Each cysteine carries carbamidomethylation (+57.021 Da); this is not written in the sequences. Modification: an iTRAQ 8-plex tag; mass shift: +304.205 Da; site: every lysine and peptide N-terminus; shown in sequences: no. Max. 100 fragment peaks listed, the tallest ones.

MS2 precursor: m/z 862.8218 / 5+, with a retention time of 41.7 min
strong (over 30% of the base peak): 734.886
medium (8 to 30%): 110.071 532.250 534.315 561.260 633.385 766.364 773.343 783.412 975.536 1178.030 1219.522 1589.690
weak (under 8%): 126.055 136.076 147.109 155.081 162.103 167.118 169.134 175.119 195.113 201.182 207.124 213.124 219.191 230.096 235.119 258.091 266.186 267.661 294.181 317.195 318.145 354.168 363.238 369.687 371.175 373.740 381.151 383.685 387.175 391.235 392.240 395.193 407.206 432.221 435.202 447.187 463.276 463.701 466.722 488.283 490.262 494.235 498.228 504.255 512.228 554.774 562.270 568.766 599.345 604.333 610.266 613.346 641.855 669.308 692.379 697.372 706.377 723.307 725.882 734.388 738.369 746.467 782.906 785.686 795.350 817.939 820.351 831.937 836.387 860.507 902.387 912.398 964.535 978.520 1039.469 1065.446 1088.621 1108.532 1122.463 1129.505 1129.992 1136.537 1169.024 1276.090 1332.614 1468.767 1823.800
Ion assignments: 175.119 [y(1) +R], 432.221 [y(3) +QE], 561.260 [y(4) +E], 773.343 [y(6) +PD], 387.175 [y(6)^2+], 902.387 [y(7) +E], 1065.446 [y(8) +Y], 1122.463 [y(9) +G], 1219.522 [y(10) +P], 610.266 [y(10)^2+], 1332.614 [y(11) +L], 1589.690 [y(13) +PC], 795.350 [y(13)^2+], 1823.800 [y(15) +PH], 912.398 [y(15)^2+], 1129.505 [y(19)^2+], 1178.030 [y(20)^2+ +P], 785.686 [y(20)^3+], 1276.090 [y(22)^2+ +PV], 392.240 [b(1) +S], 463.276 [b(2) +A], 534.315 [b(3) +A], 633.385 [b(4) +V], 746.467 [b(5) +I], 860.507 [b(6) +N], 975.536 [b(7) +D], 1088.621 [b(8) +L], 613.346 [b(9)^2+ +H], 641.855 [b(10)^2+ +G], 706.377 [b(11)^2+ +E], 1468.767 [b(12) +G], 734.886 [b(12)^2+], 783.412 [b(13)^2+ +P], 831.937 [b(14)^2+ +P], 978.520 [b(17)^2+ +PPV], 1169.024 [y(20)-H2O^2+], 604.333 [b(9)-H2O^2+], 697.372 [b(11)-H2O^2+], 725.882 [b(12)-H2O^2+], 155.081 [internal GP], 167.118 [internal PP-CO], 195.113 [internal PP], 207.124 [internal HP-CO], 230.096 [internal PC-CO], 235.119 [internal HP], 258.091 [internal PC], 294.181 [internal PPV], 318.145 [internal PGY], 371.175 [internal PCL], 381.151 [internal HGEG], 391.235 [internal PPPV], 395.193 [internal PPAE], 447.187 [internal PGYE], 488.283 [internal PPPPV], 532.250 [internal PPAEH], 669.308 [internal PAEHPH], 110.071 [imm. H], 136.076 [imm. Y]
Rank 1: SAAVINDLHGEGPPPPVPPAEHPHPCLPGYEPDEQER (confidence 99%)
Elemental formula: C183[13C]7H285N52[15N]O60S
Mass error: -1.8 ppm
Intensity explained: 78%
Bonds covered: 28 of 36
Protein: EGF-containing fibulin-like extracellular matrix protein 2 (EFEMP2, A0A452EXQ1)
Protein positions: 84-120

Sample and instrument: Sample: Capra hircus. Recorded for this sample: strain: Anhui white goat; material: ovary; itraq mix: prepubertal and pubertal ovaries. Protein digestion was performed with trypsin. Measurements were performed with Q Exactive HF as the instrument.